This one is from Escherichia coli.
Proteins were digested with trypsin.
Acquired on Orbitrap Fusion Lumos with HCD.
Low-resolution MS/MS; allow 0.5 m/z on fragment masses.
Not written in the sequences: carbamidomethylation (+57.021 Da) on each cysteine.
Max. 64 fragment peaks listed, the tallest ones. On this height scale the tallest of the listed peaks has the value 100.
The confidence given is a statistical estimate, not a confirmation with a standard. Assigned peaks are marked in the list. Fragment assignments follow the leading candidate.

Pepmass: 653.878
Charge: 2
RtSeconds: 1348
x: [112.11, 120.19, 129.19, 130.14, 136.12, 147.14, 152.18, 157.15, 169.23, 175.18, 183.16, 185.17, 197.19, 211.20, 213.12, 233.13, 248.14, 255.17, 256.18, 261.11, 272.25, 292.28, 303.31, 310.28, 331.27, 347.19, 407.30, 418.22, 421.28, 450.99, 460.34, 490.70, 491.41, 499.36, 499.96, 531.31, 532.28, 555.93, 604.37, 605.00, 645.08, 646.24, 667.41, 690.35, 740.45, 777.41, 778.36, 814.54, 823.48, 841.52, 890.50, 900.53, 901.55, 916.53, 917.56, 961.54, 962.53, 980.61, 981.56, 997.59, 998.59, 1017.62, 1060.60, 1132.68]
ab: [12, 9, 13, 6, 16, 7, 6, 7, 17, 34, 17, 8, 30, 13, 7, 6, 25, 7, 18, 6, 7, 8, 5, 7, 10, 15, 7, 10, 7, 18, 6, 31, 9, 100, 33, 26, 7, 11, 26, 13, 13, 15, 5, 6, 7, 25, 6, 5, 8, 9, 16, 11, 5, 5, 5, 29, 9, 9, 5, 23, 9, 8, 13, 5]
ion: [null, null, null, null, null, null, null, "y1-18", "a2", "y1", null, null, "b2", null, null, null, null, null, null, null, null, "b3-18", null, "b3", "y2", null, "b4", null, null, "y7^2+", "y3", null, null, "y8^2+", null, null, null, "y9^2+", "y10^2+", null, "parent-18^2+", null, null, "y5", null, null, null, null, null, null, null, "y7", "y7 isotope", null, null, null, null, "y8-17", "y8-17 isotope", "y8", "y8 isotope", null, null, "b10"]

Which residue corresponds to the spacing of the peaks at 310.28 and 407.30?
The residue mass of proline (P) is 97.05, which matches the gap of 97.02.

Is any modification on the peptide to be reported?
None.

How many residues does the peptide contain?
11 residues long.

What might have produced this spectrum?
VPLPPLTEERR, probability 99%

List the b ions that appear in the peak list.
b2, b3, b4 and b10.

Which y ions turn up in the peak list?
y1, y2, y3, y5, y7, y8, y9 and y10.

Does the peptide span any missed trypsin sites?
1 in total, after R10.

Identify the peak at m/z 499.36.
mz=499.36; ion=y8^2+; description=the last 8 residues (PPLTEERR), charge 2+